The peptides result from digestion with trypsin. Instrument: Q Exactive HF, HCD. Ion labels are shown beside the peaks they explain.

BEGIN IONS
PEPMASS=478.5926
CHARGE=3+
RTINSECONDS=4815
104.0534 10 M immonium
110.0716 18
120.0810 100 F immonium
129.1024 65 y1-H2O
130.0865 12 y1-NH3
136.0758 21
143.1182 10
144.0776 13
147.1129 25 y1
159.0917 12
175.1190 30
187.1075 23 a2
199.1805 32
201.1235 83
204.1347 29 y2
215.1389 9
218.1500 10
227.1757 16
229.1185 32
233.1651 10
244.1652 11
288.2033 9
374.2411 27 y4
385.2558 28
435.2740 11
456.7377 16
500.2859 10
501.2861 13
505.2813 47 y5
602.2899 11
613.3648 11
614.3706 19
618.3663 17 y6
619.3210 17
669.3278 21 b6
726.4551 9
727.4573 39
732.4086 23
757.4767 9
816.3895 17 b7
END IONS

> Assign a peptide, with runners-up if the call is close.
1) DVKPDNFLMGLGK [good]

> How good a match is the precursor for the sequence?
theoretical_mz=478.5868; error=+12.2 ppm.